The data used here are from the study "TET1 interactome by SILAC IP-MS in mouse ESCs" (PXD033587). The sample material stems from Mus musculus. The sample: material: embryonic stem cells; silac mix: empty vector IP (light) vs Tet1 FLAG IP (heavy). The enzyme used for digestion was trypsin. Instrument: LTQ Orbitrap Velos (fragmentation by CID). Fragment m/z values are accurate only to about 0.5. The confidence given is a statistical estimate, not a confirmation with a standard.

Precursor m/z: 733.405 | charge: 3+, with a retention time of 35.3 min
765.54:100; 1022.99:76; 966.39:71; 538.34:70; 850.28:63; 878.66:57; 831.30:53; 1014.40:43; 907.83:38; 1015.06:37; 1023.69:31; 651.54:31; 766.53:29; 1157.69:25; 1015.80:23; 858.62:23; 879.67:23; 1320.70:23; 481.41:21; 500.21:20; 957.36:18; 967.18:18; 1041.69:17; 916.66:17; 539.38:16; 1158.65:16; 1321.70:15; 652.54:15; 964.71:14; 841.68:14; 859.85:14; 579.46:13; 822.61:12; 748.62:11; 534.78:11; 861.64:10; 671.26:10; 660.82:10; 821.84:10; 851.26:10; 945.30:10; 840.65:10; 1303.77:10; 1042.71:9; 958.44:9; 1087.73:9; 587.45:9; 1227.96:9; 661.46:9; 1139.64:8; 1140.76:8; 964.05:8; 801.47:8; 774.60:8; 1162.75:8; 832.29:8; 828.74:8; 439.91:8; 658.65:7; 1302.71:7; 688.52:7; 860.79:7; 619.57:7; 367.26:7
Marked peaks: 481.41 = y4, 538.34 = y5, 651.54 = y6, 765.54 = y7, 878.66 = y8, 439.91 = y8^2, 1041.69 = y9, 671.26 = y12^2, 801.47 = y14^2, 850.28 = y15^2, 907.83 = y16^2, 964.05 = y17^2, 1014.40 = y18^2, 500.21 = b5, 858.62 = b8, 1157.69 = b11, 1320.70 = b12, 660.82 = b12^2, 774.60 = b14^2, 831.30 = b15^2, 916.66 = b17^2, 966.39 = b18^2, 1022.99 = b19^2, 861.64 = y8-NH3, 1023.69 = y9-H2O, 1139.64 = b11-H2O, 1302.71 = b12-H2O, 579.46 = b11^2 or b6-H2O, 539.38 = y5 iso1, 652.54 = y6 iso1, 766.53 = y7 iso1, 879.67 = y8 iso1, 1042.71 = y9 iso1, 1158.65 = b11 iso1, 1321.70 = b12 iso1
Ranked matches:
1) AVTLDPNFLDAYINLGNVLK[Label:13C(6)15N(2)], 0.99
Modifications: a heavy SILAC label on K20; Formula: C95[13C]6H160N22[15N]2O30; Bonds covered: 15 of 19; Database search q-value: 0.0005; Source protein: UDP-N-acetylglucosamine--peptide N-acetylglucosaminyltransferase 110 kDa subunit (Ogt, Q8CGY8); Taxon: Mus musculus; Precursor neutral mass: 2197.193 Da